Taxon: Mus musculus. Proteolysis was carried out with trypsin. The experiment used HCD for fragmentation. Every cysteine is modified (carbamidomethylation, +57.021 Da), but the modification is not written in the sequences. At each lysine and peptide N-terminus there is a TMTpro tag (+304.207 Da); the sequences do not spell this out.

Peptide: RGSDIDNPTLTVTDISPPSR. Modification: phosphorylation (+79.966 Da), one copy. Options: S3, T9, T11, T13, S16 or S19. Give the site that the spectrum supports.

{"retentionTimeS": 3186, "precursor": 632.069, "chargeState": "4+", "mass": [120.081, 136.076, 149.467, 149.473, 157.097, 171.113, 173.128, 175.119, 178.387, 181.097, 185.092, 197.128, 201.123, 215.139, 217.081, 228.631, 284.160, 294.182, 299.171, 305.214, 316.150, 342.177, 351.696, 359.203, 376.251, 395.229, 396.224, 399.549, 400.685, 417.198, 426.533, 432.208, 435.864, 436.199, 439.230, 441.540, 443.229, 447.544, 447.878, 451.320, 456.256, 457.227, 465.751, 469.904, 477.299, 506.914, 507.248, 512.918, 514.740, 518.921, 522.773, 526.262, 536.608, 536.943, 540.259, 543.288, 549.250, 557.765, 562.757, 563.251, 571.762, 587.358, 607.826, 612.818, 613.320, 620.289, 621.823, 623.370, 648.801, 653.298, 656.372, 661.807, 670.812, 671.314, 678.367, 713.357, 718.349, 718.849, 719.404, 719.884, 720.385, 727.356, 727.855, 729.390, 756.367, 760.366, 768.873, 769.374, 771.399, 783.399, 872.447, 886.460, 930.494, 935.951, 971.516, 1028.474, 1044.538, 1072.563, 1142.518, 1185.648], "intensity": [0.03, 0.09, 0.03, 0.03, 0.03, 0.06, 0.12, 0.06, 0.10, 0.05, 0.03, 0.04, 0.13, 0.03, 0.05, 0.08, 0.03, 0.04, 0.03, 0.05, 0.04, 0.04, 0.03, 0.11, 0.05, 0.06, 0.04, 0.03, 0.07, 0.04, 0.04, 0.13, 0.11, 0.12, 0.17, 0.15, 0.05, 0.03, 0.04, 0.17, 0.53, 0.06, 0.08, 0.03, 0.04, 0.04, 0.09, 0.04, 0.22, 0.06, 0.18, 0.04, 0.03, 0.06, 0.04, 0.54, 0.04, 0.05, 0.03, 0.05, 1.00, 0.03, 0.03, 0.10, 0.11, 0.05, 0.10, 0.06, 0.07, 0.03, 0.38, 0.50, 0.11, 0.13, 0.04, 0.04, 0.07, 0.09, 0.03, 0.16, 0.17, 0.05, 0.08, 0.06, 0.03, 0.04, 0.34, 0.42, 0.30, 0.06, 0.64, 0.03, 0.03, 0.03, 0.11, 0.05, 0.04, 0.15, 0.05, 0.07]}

What is seen for b4^2+ at 400.685, b6^2+ at 514.740 and b7^2+ at 571.762 fits S3 and does not fit T9. Checked against b6^2+ at 514.740, b7^2+ at 571.762 and y10 at 1072.563: S3 fits, no fit for T11. The modification must be on S3, not on T13, to fit b6^2+ at 514.740, b7^2+ at 571.762 and y8 at 872.447. Position of the modification: S3. Written out: RGS[+79.9663]DIDNPTLTVTDISPPSR.

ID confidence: 99%
Peak labels:
157.10  internal SP-28
173.13  internal TV-28
175.12  y1
185.09  internal SP
197.13  internal TL-18
201.12  internal TV
215.14  internal TL
217.08  internal TD
228.63  y4^2+
294.18  b3-98^2+
305.21  cleaved tag
316.15  internal VTD
342.18  y3-17
351.70  b4-98^2+
359.20  y3
395.23  internal ISPP
400.69  b4^2+
417.20  internal TVTD
439.23  y4-17
456.26  y4
457.23  b5^2+
465.75  b6-98^2+
514.74  b6^2+
522.77  b7-98^2+
526.26  y5-17
543.29  y5
562.76  b7-18^2+
563.25  b7-17^2+
571.76  b7^2+
587.36  b3-98
620.29  b8^2+
621.82  b9-98^2+
656.37  y6
661.81  b9-18^2+
670.81  b9^2+
671.31  b9^2+ isotope
678.37  b10-98^2+
718.35  b10-18^2+
718.85  b10-18^2+ isotope
727.36  b10^2+
727.86  b10^2+ isotope
768.87  b11-18^2+
769.37  b11-18^2+ isotope
771.40  y7
872.45  y8
886.46  b14-98^2+
930.49  b6-98
971.52  y9
1028.47  b6
1044.54  b7-98
1072.56  y10
1142.52  b7
1185.65  y11